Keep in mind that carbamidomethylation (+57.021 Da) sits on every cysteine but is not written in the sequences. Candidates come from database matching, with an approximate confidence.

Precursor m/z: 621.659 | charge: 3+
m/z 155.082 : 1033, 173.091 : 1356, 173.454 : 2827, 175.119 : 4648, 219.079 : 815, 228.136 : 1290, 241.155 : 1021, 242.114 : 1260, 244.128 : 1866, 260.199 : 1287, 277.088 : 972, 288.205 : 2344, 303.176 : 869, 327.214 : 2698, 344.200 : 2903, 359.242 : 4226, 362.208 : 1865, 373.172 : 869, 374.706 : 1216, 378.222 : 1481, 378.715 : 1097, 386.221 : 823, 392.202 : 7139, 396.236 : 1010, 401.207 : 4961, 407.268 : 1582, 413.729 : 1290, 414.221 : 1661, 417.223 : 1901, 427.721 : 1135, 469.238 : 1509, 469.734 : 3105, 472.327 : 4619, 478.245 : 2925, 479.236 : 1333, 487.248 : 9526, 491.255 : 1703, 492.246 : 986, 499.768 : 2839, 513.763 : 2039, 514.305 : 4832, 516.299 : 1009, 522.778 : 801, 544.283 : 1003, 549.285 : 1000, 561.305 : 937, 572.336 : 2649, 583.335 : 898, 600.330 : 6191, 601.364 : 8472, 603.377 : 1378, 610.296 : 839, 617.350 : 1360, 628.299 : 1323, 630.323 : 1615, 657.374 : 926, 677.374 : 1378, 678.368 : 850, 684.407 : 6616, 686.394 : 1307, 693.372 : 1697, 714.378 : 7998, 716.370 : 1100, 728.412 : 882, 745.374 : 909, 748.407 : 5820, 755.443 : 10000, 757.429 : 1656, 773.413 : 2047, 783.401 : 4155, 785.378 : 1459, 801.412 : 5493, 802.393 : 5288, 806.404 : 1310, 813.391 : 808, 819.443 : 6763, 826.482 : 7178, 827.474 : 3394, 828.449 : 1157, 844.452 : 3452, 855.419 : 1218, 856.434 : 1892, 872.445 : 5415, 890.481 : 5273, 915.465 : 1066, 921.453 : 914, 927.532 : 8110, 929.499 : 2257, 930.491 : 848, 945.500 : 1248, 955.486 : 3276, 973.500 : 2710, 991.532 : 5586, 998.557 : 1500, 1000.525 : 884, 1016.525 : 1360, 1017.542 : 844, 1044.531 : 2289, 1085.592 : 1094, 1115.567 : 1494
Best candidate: RAVCLNSATAAM(ox)ELALR
Chance of being right: 0.99
Other candidates: none found
Mods: oxidation on M12; Chemical formula: C76H135N25O25S2; Monoisotopic mass: 1861.9502 Da; Share of listed intensity explained: 67%; Taxon: Fusobacterium nucleatum
Interpreted peaks:
| m/z | ion |
|---|---|
| 755.443 | y7-CH4SO+ |
| 487.248 | b4+ |
| 601.364 | y5+ |
| 927.532 | y9-CH4SO+ |
| 714.378 | b6+ |
| 826.482 | y8-CH4SO+ |
| 392.202 | b7-H2O++ |
| 819.443 | y7+ |
| 684.407 | y6-CH4SO+ |
| 600.330 | b5+ |
| 748.407 | y6+ |
| 991.532 | y9+ |
| 801.412 | b7+ |
| 872.445 | b8+ |
| 890.481 | y8+ |
| 401.207 | b7++ |
| 175.119 | y1+ |
| 472.327 | y4+ |
| 359.242 | y3+ |
| 783.401 | b7-H2O+ |
| 844.452 | a8+ |
| 955.486 | b9-H2O+ |
| 478.245 | b9-H2O++ |
| 973.500 | b9+ |
| 327.214 | b3+ |
| 572.336 | a5+ |
| 288.205 | y2+ |
| 1044.531 | b10+ |
| 773.413 | a7+ |
| 513.763 | b10-H2O++ |
| 244.128 | b4++ |
| 469.238 | b4-H2O+ |
| 1115.567 | b11+ |
| 173.091 | internal-AT |
| 228.136 | internal-LN |
| 945.500 | a9+ |
| 855.419 | b8-NH3+ |
| 374.706 | y6++ |
| 427.721 | b8-H2O++ |
| 155.082 | internal-AT-H2O |
| 549.285 | b11-H2O++ |
| 277.088 | internal-M(ox)E |
| 219.079 | internal-AM(ox) |
| 522.778 | y10-H2O++ |

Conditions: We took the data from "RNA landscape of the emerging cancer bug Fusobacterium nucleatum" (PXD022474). The sample under study is from Fusobacterium nucleatum subsp. nucleatum ATCC 23726. Proteins alkylated, acetone precipitated and trypsin digested; peptides desalted and analysed by nano LC-MS/MS on an Orbitrap Fusion with PicoView ion source. Recorded for this sample: strain: ATCC 23726. Protease used: trypsin. Instrument: Orbitrap Fusion; fragmentation: HCD.